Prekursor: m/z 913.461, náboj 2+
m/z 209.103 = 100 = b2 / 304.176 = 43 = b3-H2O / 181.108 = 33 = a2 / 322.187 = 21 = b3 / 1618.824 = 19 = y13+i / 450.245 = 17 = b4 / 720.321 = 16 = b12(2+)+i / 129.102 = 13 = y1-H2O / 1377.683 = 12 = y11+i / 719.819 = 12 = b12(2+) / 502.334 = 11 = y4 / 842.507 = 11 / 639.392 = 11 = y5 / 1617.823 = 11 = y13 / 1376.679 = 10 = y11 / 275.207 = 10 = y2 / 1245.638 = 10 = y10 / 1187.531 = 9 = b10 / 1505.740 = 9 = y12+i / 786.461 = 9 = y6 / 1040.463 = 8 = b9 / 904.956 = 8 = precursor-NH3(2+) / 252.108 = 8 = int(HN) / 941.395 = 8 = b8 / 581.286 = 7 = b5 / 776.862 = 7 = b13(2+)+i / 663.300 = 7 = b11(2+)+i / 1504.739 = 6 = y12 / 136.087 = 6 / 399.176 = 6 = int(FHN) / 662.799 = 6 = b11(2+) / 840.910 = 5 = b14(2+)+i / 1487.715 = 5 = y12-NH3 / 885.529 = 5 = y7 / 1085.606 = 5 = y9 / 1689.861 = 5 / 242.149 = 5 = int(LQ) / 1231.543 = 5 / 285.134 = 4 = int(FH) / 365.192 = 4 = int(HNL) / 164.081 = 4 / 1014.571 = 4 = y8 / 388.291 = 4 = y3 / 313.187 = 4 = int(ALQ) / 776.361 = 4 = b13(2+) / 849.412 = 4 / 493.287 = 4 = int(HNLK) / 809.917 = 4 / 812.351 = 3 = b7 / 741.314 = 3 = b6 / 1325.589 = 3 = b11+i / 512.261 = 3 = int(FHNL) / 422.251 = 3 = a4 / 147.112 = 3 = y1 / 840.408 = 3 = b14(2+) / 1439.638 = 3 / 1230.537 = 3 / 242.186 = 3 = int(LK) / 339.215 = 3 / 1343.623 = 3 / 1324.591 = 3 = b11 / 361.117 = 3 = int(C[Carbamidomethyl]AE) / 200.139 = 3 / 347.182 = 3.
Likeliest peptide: HALQMC[Carbamidomethyl]AEVFHNLKK
Conf.: 99%
Alternatives: none in contention
Mods: carbamidomethylation on C6 | Calculated mass: 1824.9127 Da | Intensity explained: 91% | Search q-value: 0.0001 | Protein: Enolase (eno, A3DBQ5) | Residues: 180-194 | Organism: Acetivibrio thermocellus

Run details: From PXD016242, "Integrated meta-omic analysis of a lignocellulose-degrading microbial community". Sample conditions: organism: SEM1b microbial consortium (Ruminiclostridium thermocellum, Coprothermobacter proteolyticus, Methanothermobacter thermautotrophicus and others); material: cells from culture; medium: spruce cellulose medium; time: 18 h. Proteins were digested with trypsin. Which instrument and fragmentation? Q Exactive and HCD.